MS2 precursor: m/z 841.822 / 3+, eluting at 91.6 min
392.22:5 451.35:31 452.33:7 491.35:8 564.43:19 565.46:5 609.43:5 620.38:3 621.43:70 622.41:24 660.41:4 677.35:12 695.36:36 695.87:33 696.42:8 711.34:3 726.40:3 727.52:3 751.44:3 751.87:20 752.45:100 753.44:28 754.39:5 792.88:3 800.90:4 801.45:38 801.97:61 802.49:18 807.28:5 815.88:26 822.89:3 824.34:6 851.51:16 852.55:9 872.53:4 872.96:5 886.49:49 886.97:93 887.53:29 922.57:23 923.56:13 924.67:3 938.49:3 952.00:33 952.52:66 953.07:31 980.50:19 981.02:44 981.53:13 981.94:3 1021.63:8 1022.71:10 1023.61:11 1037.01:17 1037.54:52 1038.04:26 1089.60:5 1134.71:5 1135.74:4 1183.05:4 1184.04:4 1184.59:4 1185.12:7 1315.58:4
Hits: {"(tmtpro)-REEIASVGAGDIVAVMGLK(tmtpro)": "very strong, 99%"}
PTMs: a TMTpro tag on the N-terminus and a TMTpro tag on K19
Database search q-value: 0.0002
Source protein: Elongation factor G (fusA, A0A291QDD4)
Taxon: Streptomyces formicae
Neutral mass: 2522.444 Da
Residues the ladder does not order: R1-V7, G8-A9, G10-D11
Assignments: 451.35 = y(1) | 564.43 = y(2) | 621.43 = y(3) | 752.45 = y(4) | 851.51 = y(5) | 922.57 = y(6) | 1021.63 = y(7) | 1134.71 = y(8) | 1089.60 = b(7) | 609.43 = b(9)++ | 695.36 = b(11)++ | 751.87 = b(12)++ | 801.45 = b(13)++ | 886.97 = b(15)++ | 952.52 = b(16)++ | 981.02 = b(17)++ | 1037.54 = b(18)++ | 565.46 = y(2) iso1 | 622.41 = y(3) iso1 | 753.44 = y(4) iso1 | 852.55 = y(5) iso1 | 923.56 = y(6) iso1 | 1135.74 = y(8) iso1

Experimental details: The sample material stems from Streptomyces formicae. The sample: material: whole-cell biomass; medium: SFM agar; time: 5 days growth. Peptides were produced with trypsin as the protease. Recorded with CID fragmentation (instrument: Orbitrap Eclipse). The fragment scans are low resolution (about ±0.5 m/z).